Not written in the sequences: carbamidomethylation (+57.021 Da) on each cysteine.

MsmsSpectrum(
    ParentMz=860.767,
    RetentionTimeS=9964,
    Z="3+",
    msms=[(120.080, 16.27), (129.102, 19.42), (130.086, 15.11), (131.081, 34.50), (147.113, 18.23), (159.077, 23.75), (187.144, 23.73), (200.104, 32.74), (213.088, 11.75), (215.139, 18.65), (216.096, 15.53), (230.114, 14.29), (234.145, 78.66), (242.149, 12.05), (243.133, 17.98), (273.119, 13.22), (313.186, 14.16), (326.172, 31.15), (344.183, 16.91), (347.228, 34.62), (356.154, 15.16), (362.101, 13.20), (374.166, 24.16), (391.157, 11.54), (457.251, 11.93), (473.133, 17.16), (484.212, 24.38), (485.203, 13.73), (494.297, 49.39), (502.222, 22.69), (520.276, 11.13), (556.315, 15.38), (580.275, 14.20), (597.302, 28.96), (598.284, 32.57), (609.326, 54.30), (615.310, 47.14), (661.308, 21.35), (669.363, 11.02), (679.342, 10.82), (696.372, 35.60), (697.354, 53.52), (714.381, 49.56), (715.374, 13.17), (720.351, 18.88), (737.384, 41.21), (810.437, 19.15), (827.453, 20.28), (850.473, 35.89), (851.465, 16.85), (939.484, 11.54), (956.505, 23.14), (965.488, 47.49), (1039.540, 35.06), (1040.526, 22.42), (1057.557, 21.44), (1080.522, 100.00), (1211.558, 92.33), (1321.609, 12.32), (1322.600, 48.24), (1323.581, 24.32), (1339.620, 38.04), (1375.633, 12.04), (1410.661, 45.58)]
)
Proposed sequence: SANTQLVLETLAQMDDLQDFLSK 0.99
Formula: C111H182N28O40S | Backbone bonds with an ion: 21 of 22 | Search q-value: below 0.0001 | Protein: Inter-alpha-trypsin inhibitor heavy chain H2 (ITIH2, P19823) | Position in protein: 549-571 | Organism: Homo sapiens | Neutral mass: 2579.279 Da
Ions assigned: 147.113 y1; 234.145 y2; 347.228 y3; 494.297 y4; 609.326 y5; 737.384 y6; 850.473 y7; 965.488 y8; 1080.522 y9; 1211.558 y10; 1339.620 y11; 1410.661 y12; 159.077 b2; 273.119 b3; 374.166 b4; 502.222 b5; 615.310 b6; 714.381 b7; 827.453 b8; 956.505 b9; 1057.557 b10; 129.102 y1-H2O; 130.086 y1-NH3; 720.351 y6-NH3; 1321.609 y11-H2O; 1322.600 y11-NH3; 661.308 y11-H2O++; 356.154 b4-H2O; 484.212 b5-H2O; 485.203 b5-NH3; 597.302 b6-H2O; 598.284 b6-NH3; 696.372 b7-H2O; 697.354 b7-NH3; 810.437 b8-NH3; 939.484 b9-NH3; 1039.540 b10-H2O; 1040.526 b10-NH3; 131.081 a2; 187.144 internal TL-CO; 200.104 internal AQ; 215.139 internal TL; 216.096 internal NT; 230.114 internal TQ; 242.149 internal QL; 243.133 internal LE; 313.186 internal LAQ; 326.172 internal LET-H2O; 344.183 internal LET; 362.101 internal MDD; 120.080 F immonium

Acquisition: Sampled organism(s): Homo sapiens. Experimental condition: material: L-PRF conditioned medium; extract: conditioned medium, 3 kDa ultrafiltration. Cleavage enzyme: trypsin. The fragmentation method was HCD, and the measurements were made on LTQ Orbitrap Elite.